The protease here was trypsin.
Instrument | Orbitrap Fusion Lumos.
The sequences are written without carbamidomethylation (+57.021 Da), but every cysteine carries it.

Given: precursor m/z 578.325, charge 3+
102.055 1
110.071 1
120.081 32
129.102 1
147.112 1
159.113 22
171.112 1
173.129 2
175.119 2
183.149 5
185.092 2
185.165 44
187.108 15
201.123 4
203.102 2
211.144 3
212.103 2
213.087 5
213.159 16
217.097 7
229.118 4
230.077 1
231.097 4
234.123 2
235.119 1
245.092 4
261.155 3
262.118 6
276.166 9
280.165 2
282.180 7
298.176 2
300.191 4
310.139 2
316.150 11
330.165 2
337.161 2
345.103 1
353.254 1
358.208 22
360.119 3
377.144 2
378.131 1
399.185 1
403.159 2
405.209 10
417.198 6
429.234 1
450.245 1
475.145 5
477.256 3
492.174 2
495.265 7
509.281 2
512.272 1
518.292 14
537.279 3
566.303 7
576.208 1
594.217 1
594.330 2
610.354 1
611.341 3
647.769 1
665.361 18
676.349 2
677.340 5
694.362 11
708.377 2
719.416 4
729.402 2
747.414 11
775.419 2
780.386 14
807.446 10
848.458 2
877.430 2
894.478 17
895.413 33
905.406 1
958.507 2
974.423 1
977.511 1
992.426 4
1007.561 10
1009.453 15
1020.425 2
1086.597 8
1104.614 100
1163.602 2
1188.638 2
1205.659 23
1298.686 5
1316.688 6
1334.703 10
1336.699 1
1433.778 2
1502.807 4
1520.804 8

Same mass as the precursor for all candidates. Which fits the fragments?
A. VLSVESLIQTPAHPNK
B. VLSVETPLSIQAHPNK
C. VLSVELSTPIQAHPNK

Candidate B.

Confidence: 99%
Annotated peaks: 1104.614 y10, 185.165 a2, 1205.659 y11, 358.208 y3, 159.113 int SV-CO, 894.478 y8, 213.159 b2, 187.108 int SV, 694.362 y6, 316.150 int SVE, 1334.703 y12, 1007.561 y9, 807.446 y7, 1086.597 y10-H2O, 1520.804 y14, 282.180 b3-H2O, 495.265 y4, 566.303 y5, 1316.688 y12-H2O, 417.198 int SVET, 213.087 int ET-H2O, 183.149 int PL-CO, 677.340 y6-NH3, 231.097 int ET, 201.123 int LS, 300.191 b3, 229.118 int VE, 477.256 y4-H2O, 211.144 int PL, 611.341 b6-H2O, 261.155 y2, 298.176 int PLS, 1188.638 y11-NH3, 330.165 int VET, 280.165 int PLS-H2O, 1433.778 y13, 594.330 y11-H2O 2+, 203.102 int ET-CO, 212.103 int PN, 337.161 int QAH, 173.129 int LS-CO, 610.354 int PLSIQA, 129.102 y1-H2O, 110.071 immonium H, 235.119 int HP, 147.112 y1, 102.055 immonium E, 450.245 int IQAH, 429.234 int LSVE
Another precursor seems to contribute: FNDDFIETR, 2+, precursor 578.77. Ions: 175.119 y1, 262.118 b2, 276.166 y2, 377.144 b3, 405.209 y3, 492.174 b4, 518.292 y4, 665.361 y5, 780.386 y6, 895.413 y7, 1009.453 y8